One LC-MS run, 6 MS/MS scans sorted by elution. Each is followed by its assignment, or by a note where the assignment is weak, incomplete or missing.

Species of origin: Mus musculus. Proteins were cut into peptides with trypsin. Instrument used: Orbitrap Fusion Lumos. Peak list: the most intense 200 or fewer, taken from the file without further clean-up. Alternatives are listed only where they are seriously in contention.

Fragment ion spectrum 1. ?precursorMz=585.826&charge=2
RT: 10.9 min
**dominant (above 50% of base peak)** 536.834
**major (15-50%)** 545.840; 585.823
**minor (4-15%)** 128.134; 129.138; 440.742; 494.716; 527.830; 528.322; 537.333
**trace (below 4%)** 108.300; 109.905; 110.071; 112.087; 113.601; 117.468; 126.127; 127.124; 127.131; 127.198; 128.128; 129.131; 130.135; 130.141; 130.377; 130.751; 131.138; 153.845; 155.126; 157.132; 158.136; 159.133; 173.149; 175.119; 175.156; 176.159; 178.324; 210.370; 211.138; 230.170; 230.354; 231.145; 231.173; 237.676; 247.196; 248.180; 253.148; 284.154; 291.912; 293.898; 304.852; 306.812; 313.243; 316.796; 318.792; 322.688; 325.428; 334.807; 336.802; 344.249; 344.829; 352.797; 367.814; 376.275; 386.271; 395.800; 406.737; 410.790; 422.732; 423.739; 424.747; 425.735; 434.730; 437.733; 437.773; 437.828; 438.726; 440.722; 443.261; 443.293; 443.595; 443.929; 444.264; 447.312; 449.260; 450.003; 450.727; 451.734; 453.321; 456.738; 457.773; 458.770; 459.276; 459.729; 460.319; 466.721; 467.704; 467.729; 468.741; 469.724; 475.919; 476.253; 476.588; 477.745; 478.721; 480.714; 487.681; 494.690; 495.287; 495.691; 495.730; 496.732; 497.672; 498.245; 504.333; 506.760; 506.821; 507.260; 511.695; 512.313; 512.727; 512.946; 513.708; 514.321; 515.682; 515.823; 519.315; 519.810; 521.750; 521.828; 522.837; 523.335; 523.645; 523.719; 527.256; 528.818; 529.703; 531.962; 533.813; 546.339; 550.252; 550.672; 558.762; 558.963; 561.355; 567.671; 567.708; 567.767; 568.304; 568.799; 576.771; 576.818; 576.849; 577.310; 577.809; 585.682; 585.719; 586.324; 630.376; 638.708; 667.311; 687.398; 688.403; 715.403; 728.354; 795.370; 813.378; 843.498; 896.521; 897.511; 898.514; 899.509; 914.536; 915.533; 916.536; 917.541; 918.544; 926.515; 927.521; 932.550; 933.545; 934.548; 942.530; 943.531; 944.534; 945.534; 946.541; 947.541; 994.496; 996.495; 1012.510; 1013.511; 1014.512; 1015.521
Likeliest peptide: no peptide assigned

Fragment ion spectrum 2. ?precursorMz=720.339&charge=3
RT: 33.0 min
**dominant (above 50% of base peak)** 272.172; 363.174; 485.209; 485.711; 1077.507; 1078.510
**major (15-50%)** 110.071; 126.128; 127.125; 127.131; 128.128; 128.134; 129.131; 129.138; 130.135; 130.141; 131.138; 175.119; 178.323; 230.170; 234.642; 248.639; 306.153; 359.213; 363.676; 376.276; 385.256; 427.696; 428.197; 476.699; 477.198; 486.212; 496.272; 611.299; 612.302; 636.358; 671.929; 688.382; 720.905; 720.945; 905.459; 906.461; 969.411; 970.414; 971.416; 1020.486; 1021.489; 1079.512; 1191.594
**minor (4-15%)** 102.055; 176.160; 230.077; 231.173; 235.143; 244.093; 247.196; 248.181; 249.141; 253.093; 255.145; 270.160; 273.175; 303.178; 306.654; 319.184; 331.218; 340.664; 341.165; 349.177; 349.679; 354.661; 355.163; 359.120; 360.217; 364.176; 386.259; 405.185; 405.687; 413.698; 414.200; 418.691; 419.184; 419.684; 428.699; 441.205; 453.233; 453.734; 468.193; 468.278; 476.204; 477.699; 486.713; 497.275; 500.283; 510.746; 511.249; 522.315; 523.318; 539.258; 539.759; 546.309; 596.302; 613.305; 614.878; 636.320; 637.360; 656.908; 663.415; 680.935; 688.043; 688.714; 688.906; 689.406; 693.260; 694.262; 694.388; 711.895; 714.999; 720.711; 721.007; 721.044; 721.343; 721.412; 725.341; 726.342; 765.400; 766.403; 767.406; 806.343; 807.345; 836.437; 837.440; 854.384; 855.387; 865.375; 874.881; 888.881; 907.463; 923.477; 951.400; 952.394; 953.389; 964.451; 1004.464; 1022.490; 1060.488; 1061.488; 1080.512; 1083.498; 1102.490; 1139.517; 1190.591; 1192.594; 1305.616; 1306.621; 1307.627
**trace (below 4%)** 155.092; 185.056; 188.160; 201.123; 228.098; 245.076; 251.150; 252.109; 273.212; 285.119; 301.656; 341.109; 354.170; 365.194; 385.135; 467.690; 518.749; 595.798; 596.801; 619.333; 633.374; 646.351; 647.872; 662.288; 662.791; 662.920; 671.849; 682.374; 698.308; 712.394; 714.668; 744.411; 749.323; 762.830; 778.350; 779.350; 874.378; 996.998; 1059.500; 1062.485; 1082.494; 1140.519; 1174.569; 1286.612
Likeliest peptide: (+229.16)-EHDNEDLGDS(-18.01)AENHLPR
Confidence in the match: strong, 90%
Stretches of unproven order: none
Annotated peaks: 175.119 y1 +R, 272.172 y2 +P, 385.256 y3 +L, 522.315 y4 +H, 636.358 y5 +N, 765.400 y6 +E, 836.437 y7 +A, 905.459 y8 +S(-18.01), 453.233 y8++, 1020.486 y9 +D, 510.746 y9++, 1077.507 y10 +G, 539.258 y10++, 1190.591 y11 +L, 595.798 y11++, 1305.616 y12 +D, 359.213 b1 +(+229.16)-E, 496.272 b2 +H, 248.639 b2++, 611.299 b3 +D, 306.153 b3++, 725.341 b4 +N, 363.174 b4++, 854.384 b5 +E, 427.696 b5++, 969.411 b6 +D, 485.209 b6++, 1082.494 b7 +L, 1139.517 b8 +G, 662.288 b10++ +DS(-18.01), 255.145 y2-NH3, 619.333 y5-NH3, 1059.500 y10-H2O, 1060.488 y10-NH3, 354.170 b4-H2O++, 354.661 b4-NH3++, 418.691 b5-H2O++, 419.184 b5-NH3++, 951.400 b6-H2O, 476.204 b6-H2O++, 476.699 b6-NH3++, 331.218 a1, 468.278 a2, 714.668 precursor-NH3+++, 185.056 DS(-18.01) internal, 230.077 DN internal, 244.093 NE internal, 245.076 ED internal, 251.150 HL internal, 252.109 NH internal, 253.093 HD internal, 341.109 DNE-H2O internal, 355.163 LGDS(-18.01) internal, 359.120 DNE internal, 365.194 NHL internal, 385.135 DS(-18.01)AE internal, 102.055 imm. E, 110.071 imm. H, 230.170 tag ion, 126.128 reporter, 127.125 reporter, 127.131 reporter, 128.128 reporter, 128.134 reporter, 129.131 reporter, 129.138 reporter, 130.135 reporter, 130.141 reporter, 131.138 reporter, 231.173 tag ion 13C, 249.141 b2++ 13C, 273.175 y2 13C, 306.654 b3++ 13C, 360.217 b1 13C, 363.676 b4++ 13C, 364.176 b4++ 13C2, 386.259 y3 13C, 453.734 y8++ 13C, 477.198 b6-NH3++ 13C, 477.699 b6-NH3++ 13C2, 485.711 b6++ 13C, 486.212 b6++ 13C2, 486.713 b6++ 13C3, 497.275 b2 13C, 511.249 y9++ 13C, 523.318 y4 13C, 612.302 b3 13C, 613.305 b3 13C2, 637.360 y5 13C, 662.791 b10++ 13C, 714.999 precursor-NH3+++ 13C, 726.342 b4 13C, 766.403 y6 13C, 767.406 y6 13C2, 837.440 y7 13C, 855.387 b5 13C, 906.461 y8 13C, 907.463 y8 13C2, 970.414 b6 13C, 971.416 b6 13C2, 1021.489 y9 13C, 1022.490 y9 13C2, 1061.488 y10-NH3 13C, 1062.485 y10-NH3 13C2, 1140.519 b8 13C

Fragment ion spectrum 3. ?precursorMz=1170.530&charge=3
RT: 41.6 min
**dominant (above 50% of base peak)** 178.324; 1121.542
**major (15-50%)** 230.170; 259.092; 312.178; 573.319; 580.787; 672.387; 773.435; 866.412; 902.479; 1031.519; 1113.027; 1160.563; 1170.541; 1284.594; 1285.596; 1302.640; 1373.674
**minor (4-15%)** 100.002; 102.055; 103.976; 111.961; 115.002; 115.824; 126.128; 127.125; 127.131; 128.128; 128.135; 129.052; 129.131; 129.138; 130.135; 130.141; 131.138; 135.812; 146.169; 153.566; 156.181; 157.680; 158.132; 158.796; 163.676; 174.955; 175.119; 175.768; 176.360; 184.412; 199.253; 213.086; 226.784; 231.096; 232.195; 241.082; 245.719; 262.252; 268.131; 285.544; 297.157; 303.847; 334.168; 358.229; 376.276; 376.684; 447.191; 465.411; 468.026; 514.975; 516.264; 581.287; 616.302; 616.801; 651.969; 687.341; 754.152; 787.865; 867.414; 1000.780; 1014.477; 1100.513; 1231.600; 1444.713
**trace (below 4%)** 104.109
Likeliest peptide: (+229.16)-QSQVTEEEAAAAQTEGPST(+79.97)PSSFPAQEEHR selected as M+1
Confidence in the match: moderate, 65%
Not ruled out: (+229.16)-QSQVTEEEAAAAQTEGPS(+79.97)TPSSFPAQEEHR selected as M+1 - very weak, 20%; (+229.16)-QSQVTEEEAAAAQT(+79.97)EGPSTPSSFPAQEEHR selected as M+1 - very weak, 15%
The site of the modification is ambiguous.
Annotated peaks for the first candidate: 175.119 y1 +R, 312.178 y2 +H, 866.412 y7, 1100.513 y9 +SF, 1284.594 y11 +PS, 358.229 b1 +(+229.16)-Q, 573.319 b3 +SQ, 672.387 b4 +V, 773.435 b5 +T, 902.479 b6 +E, 1031.519 b7 +E, 1160.563 b8 +E, 1231.600 b9 +A, 1302.640 b10 +A, 1373.674 b11 +A, 1444.713 b12 +A, 297.157 PAQ internal, 102.055 imm. E, 230.170 tag ion, 126.128 reporter, 127.125 reporter, 127.131 reporter, 128.128 reporter, 128.135 reporter, 129.131 reporter, 129.138 reporter, 130.135 reporter, 130.141 reporter, 131.138 reporter, 867.414 y7 13C, 1285.596 y11 13C

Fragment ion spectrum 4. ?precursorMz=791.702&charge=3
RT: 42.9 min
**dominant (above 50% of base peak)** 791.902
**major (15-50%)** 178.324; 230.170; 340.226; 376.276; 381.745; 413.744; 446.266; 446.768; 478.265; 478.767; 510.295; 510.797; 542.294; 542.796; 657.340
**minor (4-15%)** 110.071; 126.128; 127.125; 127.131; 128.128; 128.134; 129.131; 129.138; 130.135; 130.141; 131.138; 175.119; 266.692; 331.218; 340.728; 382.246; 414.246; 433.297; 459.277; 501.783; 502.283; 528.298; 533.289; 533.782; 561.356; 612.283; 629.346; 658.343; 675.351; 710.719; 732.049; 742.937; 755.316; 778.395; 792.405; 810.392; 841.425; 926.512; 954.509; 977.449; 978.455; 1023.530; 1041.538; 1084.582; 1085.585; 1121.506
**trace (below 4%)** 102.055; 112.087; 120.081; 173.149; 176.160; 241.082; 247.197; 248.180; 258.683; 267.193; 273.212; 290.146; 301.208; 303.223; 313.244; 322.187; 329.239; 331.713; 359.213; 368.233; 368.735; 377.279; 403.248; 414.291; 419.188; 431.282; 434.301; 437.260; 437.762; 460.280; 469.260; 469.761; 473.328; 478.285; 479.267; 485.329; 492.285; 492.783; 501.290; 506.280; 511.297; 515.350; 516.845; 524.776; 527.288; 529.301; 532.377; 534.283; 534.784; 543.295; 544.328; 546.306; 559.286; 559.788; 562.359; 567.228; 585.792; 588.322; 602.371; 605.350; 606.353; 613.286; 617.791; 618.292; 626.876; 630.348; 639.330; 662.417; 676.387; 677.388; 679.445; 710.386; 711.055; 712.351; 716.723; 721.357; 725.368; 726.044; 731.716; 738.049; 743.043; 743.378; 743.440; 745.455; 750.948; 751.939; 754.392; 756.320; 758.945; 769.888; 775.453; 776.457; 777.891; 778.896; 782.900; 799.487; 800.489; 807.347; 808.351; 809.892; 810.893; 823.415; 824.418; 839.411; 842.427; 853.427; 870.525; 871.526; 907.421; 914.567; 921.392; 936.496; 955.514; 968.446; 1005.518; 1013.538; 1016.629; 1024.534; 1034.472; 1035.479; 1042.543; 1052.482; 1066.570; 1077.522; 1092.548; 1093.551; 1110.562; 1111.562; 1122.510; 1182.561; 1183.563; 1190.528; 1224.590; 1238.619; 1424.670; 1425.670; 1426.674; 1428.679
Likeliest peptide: (+229.16)-TQS(+79.97)EPSLSC(+45.99)QEM(+15.99)FRK(+229.16) selected as M+2
Confidence in the match: strong, 90%
Not ruled out: (+229.16)-TQSEPS(+79.97)LSC(+45.99)QEM(+15.99)FRK(+229.16) selected as M+2 - very weak, 5%
The site of the modification is ambiguous.
Stretches of unproven order: S3-E4, P5-L7, S8-C9
Annotated peaks for the first candidate: 376.276 y1 +K(+229.16), 532.377 y2 +R, 266.692 y2++, 679.445 y3 +F, 340.226 y3++, 413.744 y4++ +M(+15.99), 478.265 y5++ +E, 542.294 y6++ +Q, 331.218 b1 +(+229.16)-T, 459.277 b2 +Q, 755.316 b4 +S(+79.97)E, 1052.482 b7 +PSL, 515.350 y2-NH3, 662.417 y3-NH3, 331.713 y3-NH3++, 381.745 y4-CH4SO++, 446.266 y5-CH4SO++, 469.260 y5-H2O++, 510.295 y6-CH4SO++, 533.289 y6-H2O++, 533.782 y6-NH3++, 528.298 b3-H3PO4, 657.340 b4-H3PO4, 754.392 b5-H3PO4, 841.425 b6-H3PO4, 921.392 b6-H2O, 954.509 b7-H3PO4, 1034.472 b7-H2O, 1041.538 b8-H3PO4, 1121.506 b8-H2O, 1190.528 b9-H3PO4, 303.223 a1, 431.282 a2, 102.055 imm. E, 112.087 imm. R-NH3, 120.081 imm. F, 230.170 tag ion, 126.128 reporter, 127.125 reporter, 127.131 reporter, 128.128 reporter, 128.134 reporter, 129.131 reporter, 129.138 reporter, 130.135 reporter, 130.141 reporter, 131.138 reporter, 267.193 y2++ 13C, 340.728 y3++ 13C, 377.279 y1 13C, 382.246 y4-CH4SO++ 13C, 414.246 y4++ 13C, 446.768 y5-CH4SO++ 13C, 460.280 b2 13C, 469.761 y5-H2O++ 13C, 478.767 y5++ 13C, 479.267 y5++ 13C2, 510.797 y6-CH4SO++ 13C, 511.297 y6-CH4SO++ 13C2, 529.301 b3-H3PO4 13C, 534.283 y6-NH3++ 13C, 534.784 y6-NH3++ 13C2, 542.796 y6++ 13C, 543.295 y6++ 13C2, 658.343 b4-H3PO4 13C, 756.320 b4 13C, 842.427 b6-H3PO4 13C, 955.514 b7-H3PO4 13C, 1035.479 b7-H2O 13C, 1042.543 b8-H3PO4 13C, 1122.510 b8-H2O 13C

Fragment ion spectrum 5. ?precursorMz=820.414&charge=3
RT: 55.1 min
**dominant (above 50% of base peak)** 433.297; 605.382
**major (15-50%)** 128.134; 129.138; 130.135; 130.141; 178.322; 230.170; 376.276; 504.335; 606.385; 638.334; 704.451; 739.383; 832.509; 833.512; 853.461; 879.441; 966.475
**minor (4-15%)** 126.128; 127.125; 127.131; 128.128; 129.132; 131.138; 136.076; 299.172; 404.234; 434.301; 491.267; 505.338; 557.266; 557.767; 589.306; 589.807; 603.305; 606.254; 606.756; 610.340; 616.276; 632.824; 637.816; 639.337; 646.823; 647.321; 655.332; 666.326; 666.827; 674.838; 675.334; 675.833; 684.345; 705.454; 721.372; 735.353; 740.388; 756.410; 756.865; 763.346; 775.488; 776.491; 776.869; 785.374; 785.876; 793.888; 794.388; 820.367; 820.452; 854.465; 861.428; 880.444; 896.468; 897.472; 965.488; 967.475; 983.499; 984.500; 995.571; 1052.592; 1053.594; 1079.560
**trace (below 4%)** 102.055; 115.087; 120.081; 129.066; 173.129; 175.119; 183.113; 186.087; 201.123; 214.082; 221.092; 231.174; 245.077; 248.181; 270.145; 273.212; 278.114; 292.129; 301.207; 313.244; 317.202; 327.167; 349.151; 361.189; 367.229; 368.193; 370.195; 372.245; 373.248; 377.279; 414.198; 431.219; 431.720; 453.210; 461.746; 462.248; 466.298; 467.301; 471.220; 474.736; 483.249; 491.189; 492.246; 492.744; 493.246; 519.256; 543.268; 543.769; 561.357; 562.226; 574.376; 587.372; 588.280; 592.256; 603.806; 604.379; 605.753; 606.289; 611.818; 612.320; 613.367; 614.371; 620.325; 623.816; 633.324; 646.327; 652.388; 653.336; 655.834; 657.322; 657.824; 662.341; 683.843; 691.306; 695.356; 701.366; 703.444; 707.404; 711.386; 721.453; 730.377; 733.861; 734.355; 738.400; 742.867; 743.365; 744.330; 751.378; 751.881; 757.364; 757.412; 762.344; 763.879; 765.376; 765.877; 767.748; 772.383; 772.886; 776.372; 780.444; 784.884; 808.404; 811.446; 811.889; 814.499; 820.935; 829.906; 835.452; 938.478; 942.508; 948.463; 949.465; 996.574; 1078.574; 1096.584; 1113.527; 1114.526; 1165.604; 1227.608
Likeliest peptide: (+229.16)-SSSFTRSLS(+79.97)GSGYGAVTAGK(+229.16) selected as M+1
Confidence in the match: weak, 55%
Not ruled out: (+229.16)-SSSFTRSLSGS(+79.97)GYGAVTAGK(+229.16) selected as M+1 - weak, 40%
The site of the modification is ambiguous.
Annotated peaks for the first candidate: 376.276 y1 +K(+229.16), 433.297 y2 +G, 504.335 y3 +A, 605.382 y4 +T, 704.451 y5 +V, 775.488 y6 +A, 832.509 y7 +G, 995.571 y8 +Y, 1052.592 y9 +G, 317.202 b1 +(+229.16)-S, 404.234 b2 +S, 491.267 b3 +S, 638.334 b4 +F, 739.383 b5 +T, 587.372 y4-H2O, 814.499 y7-H2O, 811.446 y15-H3PO4++, 620.325 b4-H2O, 721.372 b5-H2O, 965.488 b7-NH3, 483.249 b7-NH3++, 1078.574 b8-NH3, 610.340 a4, 711.386 a5, 129.066 GA internal, 173.129 SL-CO internal, 183.113 SL-H2O internal, 201.123 SL internal, 221.092 GY internal, 278.114 GYG internal, 292.129 YGA internal, 349.151 GYGA internal, 120.081 imm. F, 136.076 imm. Y, 230.170 tag ion, 126.128 reporter, 127.125 reporter, 127.131 reporter, 128.128 reporter, 128.134 reporter, 129.132 reporter, 129.138 reporter, 130.135 reporter, 130.141 reporter, 131.138 reporter, 231.174 tag ion 13C, 377.279 y1 13C, 434.301 y2 13C, 505.338 y3 13C, 639.337 b4 13C, 705.454 y5 13C, 740.388 b5 13C, 776.491 y6 13C, 833.512 y7 13C, 996.574 y8 13C, 1053.594 y9 13C

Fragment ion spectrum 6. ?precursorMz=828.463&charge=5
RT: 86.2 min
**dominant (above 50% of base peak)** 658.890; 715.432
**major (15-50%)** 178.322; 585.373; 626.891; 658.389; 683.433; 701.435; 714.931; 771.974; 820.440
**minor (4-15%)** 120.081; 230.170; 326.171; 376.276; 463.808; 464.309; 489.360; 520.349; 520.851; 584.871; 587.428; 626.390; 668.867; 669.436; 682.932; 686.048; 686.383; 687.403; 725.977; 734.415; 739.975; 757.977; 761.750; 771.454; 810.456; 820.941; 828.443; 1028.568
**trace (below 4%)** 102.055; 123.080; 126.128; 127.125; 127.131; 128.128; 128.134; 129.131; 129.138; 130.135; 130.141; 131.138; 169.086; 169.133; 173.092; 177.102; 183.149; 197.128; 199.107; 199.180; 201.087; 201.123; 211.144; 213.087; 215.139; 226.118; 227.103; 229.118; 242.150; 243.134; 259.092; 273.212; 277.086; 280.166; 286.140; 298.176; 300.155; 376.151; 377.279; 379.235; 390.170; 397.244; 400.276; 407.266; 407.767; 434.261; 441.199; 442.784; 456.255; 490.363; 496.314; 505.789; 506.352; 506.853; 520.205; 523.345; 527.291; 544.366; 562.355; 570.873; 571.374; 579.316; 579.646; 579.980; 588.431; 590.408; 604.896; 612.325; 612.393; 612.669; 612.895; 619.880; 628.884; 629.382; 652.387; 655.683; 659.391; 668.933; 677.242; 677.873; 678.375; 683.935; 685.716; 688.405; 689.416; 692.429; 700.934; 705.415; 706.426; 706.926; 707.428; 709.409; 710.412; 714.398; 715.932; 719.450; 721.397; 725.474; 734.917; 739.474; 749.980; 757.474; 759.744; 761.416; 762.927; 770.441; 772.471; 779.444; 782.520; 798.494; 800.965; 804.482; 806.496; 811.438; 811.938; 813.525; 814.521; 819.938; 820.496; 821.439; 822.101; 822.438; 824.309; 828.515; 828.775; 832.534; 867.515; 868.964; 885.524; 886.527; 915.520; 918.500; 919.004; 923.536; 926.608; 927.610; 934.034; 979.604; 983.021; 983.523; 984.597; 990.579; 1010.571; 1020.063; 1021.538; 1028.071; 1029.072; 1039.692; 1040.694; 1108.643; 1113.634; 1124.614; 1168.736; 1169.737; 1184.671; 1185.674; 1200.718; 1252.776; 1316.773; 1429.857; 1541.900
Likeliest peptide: unassigned